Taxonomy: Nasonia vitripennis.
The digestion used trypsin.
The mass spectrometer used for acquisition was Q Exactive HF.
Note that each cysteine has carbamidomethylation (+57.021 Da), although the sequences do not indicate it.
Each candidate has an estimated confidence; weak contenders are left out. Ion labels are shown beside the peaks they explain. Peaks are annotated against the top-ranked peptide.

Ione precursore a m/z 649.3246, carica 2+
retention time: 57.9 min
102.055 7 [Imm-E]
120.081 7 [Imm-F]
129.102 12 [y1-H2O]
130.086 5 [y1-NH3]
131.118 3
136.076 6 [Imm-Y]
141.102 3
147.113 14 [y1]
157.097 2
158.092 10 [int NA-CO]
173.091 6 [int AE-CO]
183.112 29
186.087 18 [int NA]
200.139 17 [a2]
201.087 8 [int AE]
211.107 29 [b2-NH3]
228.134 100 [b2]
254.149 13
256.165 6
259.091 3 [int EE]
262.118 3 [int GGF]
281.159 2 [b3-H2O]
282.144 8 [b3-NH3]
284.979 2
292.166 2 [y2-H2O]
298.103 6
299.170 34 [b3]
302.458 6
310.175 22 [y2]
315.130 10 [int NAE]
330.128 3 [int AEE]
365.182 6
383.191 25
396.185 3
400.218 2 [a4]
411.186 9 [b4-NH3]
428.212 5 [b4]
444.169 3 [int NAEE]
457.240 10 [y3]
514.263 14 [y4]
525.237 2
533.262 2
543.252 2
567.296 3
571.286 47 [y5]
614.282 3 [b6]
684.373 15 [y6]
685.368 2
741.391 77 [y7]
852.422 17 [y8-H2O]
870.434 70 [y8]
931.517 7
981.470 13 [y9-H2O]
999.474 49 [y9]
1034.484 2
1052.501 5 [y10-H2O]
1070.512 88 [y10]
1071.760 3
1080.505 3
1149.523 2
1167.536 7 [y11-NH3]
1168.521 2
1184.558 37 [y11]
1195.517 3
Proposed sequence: INAEEGLGGFYK
Posterior probability: 0.99
Chemical formula: C59H88N14O19 | Error: -0.3 ppm | Intensity explained: 85% | Backbone bonds with an ion: 11 of 11 | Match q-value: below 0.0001 | Precursor neutral mass: 1296.635 Da